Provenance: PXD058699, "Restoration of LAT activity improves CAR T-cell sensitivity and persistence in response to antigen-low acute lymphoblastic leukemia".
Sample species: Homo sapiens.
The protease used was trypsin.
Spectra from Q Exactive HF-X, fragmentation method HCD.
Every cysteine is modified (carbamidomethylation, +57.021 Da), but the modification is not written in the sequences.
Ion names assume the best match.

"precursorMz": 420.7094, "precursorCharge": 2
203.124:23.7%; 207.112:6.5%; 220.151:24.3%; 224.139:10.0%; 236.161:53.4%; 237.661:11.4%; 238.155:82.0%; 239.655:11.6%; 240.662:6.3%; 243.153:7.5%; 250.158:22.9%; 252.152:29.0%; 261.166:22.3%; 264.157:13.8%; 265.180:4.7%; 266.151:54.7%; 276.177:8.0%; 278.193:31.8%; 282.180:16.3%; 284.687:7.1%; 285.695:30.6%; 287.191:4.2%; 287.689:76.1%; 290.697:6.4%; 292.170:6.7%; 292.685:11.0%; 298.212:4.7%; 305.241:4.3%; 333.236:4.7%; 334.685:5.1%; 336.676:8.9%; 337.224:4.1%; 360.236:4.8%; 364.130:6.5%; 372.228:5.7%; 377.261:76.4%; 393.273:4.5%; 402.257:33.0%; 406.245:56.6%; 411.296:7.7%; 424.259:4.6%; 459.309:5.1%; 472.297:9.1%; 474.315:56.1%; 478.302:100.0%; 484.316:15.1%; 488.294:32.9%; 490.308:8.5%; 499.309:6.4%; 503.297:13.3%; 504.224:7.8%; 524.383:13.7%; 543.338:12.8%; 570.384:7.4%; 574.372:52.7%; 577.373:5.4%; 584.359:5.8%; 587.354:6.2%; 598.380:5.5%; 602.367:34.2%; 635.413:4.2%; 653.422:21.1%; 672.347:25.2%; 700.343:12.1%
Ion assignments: y5 2+ at 252.152; y4 at 406.245; y5 at 503.297; y6 at 602.367
Ranked matches:
#1 AS[+79.9663]VPGPAR[+6.0201] (prob. 30%)